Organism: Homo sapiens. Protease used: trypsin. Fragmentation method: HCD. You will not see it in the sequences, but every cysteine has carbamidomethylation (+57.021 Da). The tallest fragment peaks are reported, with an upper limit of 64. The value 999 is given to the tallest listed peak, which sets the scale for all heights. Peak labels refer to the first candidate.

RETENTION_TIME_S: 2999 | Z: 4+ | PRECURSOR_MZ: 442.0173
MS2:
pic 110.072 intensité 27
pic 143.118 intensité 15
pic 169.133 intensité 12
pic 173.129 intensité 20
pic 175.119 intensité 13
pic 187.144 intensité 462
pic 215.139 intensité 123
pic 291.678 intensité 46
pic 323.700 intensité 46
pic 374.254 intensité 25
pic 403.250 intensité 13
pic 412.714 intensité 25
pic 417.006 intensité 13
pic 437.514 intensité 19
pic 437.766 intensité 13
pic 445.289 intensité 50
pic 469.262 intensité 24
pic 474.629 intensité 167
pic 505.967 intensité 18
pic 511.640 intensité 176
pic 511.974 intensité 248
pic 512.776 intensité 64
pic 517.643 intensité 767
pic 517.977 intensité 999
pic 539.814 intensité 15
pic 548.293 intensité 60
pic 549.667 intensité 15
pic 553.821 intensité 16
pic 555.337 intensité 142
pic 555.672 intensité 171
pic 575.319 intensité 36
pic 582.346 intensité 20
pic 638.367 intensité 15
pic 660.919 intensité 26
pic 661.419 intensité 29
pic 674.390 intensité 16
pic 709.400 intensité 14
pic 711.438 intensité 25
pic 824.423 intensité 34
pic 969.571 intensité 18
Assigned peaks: 110.072 imm(H), 175.119 y1+, 187.144 a2+, 215.139 b2+, 291.678 y5++, 374.254 y3+, 403.250 y11+++, 437.514 p-H2O++++, 437.766 p-H2O++++ M+1, 445.289 y4+, 474.629 y13+++, 517.643 y14+++, 517.977 y14+++ M+1, 555.337 y15+++, 555.672 y15+++ M+1, 582.346 y5+, 660.919 y12++, 661.419 y12++ M+1, 711.438 y13++
Sequences that fit: {"TLETLIRLATAHAKAR": 0.99}
Formula: C77H137N25O22
Error: +1.7 ppm
Share of listed intensity explained: 78%
Backbone bonds with an ion: 9 of 15
Observed mass: 1764.040 Da
Residues the ladder does not order: I6-A11, K14-A15